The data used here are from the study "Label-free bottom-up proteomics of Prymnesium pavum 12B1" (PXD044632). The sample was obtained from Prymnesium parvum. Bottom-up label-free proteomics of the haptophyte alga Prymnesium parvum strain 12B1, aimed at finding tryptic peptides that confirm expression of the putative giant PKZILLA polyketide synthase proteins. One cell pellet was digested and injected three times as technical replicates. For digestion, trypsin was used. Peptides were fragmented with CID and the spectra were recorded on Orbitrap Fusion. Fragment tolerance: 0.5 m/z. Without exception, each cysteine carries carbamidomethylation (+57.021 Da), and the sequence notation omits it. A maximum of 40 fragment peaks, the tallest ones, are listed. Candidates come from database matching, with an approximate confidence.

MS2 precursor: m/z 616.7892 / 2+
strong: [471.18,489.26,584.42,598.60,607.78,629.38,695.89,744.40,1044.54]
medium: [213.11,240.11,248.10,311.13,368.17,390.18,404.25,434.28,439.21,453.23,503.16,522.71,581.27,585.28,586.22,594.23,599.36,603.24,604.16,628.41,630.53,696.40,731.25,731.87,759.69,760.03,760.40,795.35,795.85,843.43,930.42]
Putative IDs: {"STNSVYFGETK": "secure"}
Molecular formula: C54H81N13O20; Calculated mass: 1231.5721 Da; Error: -6.7 ppm; Explained intensity: 49%; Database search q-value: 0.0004; From protein: C2 domain-containing protein (AB1Y20_014132, A0AB34IHM8); Residues: 57-67; Observed mass: 1231.564 Da
Annotated peaks: y2 (248.10), y4 (434.28), y5 (581.27), y6 (744.40), y7 (843.43), y8 (930.42), y9 (1044.54), y9++ (522.71), b4 (390.18), b5 (489.26), b5-H2O (471.18), prec-H2O++ (607.78)